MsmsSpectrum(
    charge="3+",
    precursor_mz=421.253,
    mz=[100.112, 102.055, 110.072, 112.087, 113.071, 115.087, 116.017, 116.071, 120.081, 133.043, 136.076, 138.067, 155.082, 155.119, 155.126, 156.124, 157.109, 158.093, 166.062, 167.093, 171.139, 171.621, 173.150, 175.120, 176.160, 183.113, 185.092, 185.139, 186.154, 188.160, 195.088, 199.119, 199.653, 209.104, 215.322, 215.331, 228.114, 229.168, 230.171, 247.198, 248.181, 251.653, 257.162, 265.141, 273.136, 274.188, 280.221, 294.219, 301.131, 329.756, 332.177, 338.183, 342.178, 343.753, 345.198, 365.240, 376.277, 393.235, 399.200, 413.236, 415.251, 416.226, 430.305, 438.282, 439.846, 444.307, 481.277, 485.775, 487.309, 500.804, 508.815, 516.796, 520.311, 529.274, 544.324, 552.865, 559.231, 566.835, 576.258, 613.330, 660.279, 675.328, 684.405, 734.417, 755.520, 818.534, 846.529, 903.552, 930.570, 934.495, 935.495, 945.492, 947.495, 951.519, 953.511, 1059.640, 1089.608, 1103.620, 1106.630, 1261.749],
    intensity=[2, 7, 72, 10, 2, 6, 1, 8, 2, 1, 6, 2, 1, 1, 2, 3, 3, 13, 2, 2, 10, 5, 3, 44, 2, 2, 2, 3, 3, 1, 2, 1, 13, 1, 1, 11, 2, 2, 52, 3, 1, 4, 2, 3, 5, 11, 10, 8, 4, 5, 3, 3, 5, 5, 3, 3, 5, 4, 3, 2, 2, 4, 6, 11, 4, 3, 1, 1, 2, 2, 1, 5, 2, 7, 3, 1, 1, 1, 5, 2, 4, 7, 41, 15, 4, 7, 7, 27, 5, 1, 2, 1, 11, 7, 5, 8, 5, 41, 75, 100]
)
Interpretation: [TMT6plex]-K[TMT6plex]VC[Carbamidomethyl]GPSR
Reliability: 99%
Calculated mass: 1260.7378 Da
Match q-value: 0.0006
Protein match: Vacuolar protein sorting-associated protein 4A (VPS4A, Q9UN37)
Organism: Homo sapiens
Fragment matches:
175.12  y1
416.23  y4
576.26  y5
675.33  y6
294.22  b1++
343.75  b2++
846.53  b3
903.55  b4
500.80  b5++
544.32  b6++
157.11  y1-H2O
158.09  y1-NH3
342.18  y3-NH3
399.20  y4-NH3
559.23  y5-NH3
818.53  a3
415.25  precursor-H2O+++
1261.75  precursor
112.09  R-NH3 immonium
133.04  C(cam) immonium
230.17  cleaved tag

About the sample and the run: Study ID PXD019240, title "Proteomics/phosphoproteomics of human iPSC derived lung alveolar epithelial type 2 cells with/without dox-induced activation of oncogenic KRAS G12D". Sample source (organism): Homo sapiens. Experimental condition: strain: iPSC line with NKX2-1 GFP and SFTPC tdTomato reporters; material: iPSC-derived alveolar epithelial type 2 cells; genotype: doxycycline-inducible KRAS G12D in AAVS1; extract: whole proteome; tmt mix: doxycycline vs vehicle. Proteins were proteolysed with trypsin. Acquired on Q Exactive HF-X. Fragment m/z values are singly charged equivalents where a charge could be assigned, and as recorded otherwise.